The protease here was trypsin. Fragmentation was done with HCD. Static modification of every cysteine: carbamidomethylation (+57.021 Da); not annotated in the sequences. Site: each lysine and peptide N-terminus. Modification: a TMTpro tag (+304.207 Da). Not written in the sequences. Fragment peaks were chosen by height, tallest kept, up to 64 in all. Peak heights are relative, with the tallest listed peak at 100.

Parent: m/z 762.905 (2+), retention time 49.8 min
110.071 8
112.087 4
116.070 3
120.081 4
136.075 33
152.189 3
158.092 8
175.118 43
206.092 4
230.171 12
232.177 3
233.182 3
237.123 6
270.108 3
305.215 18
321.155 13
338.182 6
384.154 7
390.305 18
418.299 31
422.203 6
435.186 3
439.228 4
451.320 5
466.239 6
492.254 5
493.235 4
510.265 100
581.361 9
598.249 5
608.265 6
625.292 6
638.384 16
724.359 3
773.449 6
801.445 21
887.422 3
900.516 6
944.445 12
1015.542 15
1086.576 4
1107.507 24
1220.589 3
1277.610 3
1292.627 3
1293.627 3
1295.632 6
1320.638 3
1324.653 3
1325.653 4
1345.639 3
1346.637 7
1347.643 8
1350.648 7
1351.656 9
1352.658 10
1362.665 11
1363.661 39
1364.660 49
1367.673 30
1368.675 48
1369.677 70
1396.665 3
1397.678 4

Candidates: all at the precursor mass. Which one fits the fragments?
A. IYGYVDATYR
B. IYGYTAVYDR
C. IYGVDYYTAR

Best fit: A
Matched fragment ions of the b and y series: 16 for A, 9 for B and 9 for C.

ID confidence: 99%
Matched peaks:
- immonium R-17, 112.09
- immonium Y, 136.08
- y1-17, 158.09
- y1, 175.12
- cleaved tag, 305.22
- y2-17, 321.16
- y2, 338.18
- int. YGY, 384.15
- a1, 390.31
- b1, 418.30
- y3-17, 422.20
- int. GYVD, 435.19
- y3, 439.23
- y4-18, 492.25
- y4-17, 493.24
- y4, 510.27
- b2, 581.36
- y5-17, 608.27
- y5, 625.29
- b3, 638.38
- y6, 724.36
- a4, 773.45
- b4, 801.45
- y7, 887.42
- b5, 900.52
- y8, 944.45
- b6, 1015.54
- b7, 1086.58
- y9, 1107.51